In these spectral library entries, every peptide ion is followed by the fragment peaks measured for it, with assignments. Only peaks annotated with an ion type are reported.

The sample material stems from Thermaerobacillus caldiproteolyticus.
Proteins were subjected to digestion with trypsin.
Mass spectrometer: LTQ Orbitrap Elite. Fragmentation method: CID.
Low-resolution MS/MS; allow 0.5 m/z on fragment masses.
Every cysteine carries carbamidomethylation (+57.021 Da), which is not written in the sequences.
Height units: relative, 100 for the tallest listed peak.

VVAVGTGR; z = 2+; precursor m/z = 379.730
m/z 171.1 intensiteit 31 = a2
m/z 199.0 intensiteit 40 = b2
m/z 232.1 intensiteit 1 = y2
m/z 270.1 intensiteit 15 = b3
m/z 280.6 intensiteit 2 = y6++
m/z 333.1 intensiteit 3 = y3
m/z 341.2 intensiteit 8 = a4
m/z 369.1 intensiteit 22 = b4
m/z 370.4 intensiteit 26 = prec-H2O++
m/z 390.1 intensiteit 33 = y4
m/z 391.3 intensiteit 2 = y4 isotope
m/z 426.3 intensiteit 3 = b5
m/z 489.2 intensiteit 18 = y5
m/z 490.2 intensiteit 2 = y5 isotope
m/z 560.3 intensiteit 100 = y6
m/z 561.2 intensiteit 13 = y6 isotope
Certainty: 0.99

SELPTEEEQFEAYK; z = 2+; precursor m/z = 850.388
m/z 310.1 intensiteit 2 = y2
m/z 330.3 intensiteit 3 = b3
m/z 381.1 intensiteit 3 = y3
m/z 686.0 intensiteit 100 = y11++
m/z 742.6 intensiteit 50 = y12++
m/z 785.4 intensiteit 5 = y6
m/z 786.4 intensiteit 4 = b7
m/z 914.5 intensiteit 7 = y7
m/z 915.4 intensiteit 4 = b8
m/z 916.6 intensiteit 2 = b8 isotope
m/z 1043.5 intensiteit 13 = y8 or b9
m/z 1190.5 intensiteit 2 = b10
m/z 1273.6 intensiteit 2 = y10
m/z 1274.5 intensiteit 1 = y10 isotope
m/z 1370.6 intensiteit 26 = y11
m/z 1371.7 intensiteit 17 = y11 isotope
m/z 1390.7 intensiteit 2 = b12
m/z 1553.7 intensiteit 3 = b13
m/z 1554.8 intensiteit 3 = b13 isotope
Certainty: 0.99

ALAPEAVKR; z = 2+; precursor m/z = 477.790
m/z 157.1 intensiteit 12 = a2 or y1-H2O
m/z 175.1 intensiteit 3 = y1
m/z 185.1 intensiteit 22 = b2
m/z 256.1 intensiteit 8 = b3
m/z 303.1 intensiteit 2 = y2
m/z 350.3 intensiteit 100 = y6++
m/z 385.8 intensiteit 63 = y7++
m/z 402.4 intensiteit 2 = y3
m/z 442.5 intensiteit 7 = y8++
m/z 602.4 intensiteit 5 = y5
m/z 603.4 intensiteit 2 = y5 isotope
m/z 652.5 intensiteit 2 = b7
m/z 699.5 intensiteit 67 = y6
m/z 700.4 intensiteit 21 = y6 isotope
m/z 770.5 intensiteit 21 = y7
m/z 771.5 intensiteit 10 = y7 isotope
Certainty: 0.99

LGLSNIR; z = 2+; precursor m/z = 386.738
m/z 143.1 intensiteit 4 = a2
m/z 171.1 intensiteit 18 = b2
m/z 175.1 intensiteit 10 = y1
m/z 284.2 intensiteit 19 = b3
m/z 288.1 intensiteit 9 = y2
m/z 301.8 intensiteit 41 = y5++
m/z 353.2 intensiteit 6 = b4-H2O
m/z 371.3 intensiteit 7 = b4
m/z 377.8 intensiteit 55 = prec-H2O++
m/z 402.2 intensiteit 18 = y3
m/z 403.4 intensiteit 3 = y3 isotope
m/z 468.3 intensiteit 2 = b5-NH3
m/z 485.3 intensiteit 3 = b5
m/z 489.3 intensiteit 100 = y4
m/z 490.3 intensiteit 18 = y4 isotope
m/z 581.4 intensiteit 3 = b6-NH3
m/z 598.4 intensiteit 3 = b6
m/z 602.4 intensiteit 62 = y5
m/z 603.4 intensiteit 16 = y5 isotope
m/z 641.4 intensiteit 2 = y6-H2O
m/z 659.4 intensiteit 64 = y6
m/z 660.4 intensiteit 20 = y6 isotope
Certainty: 0.99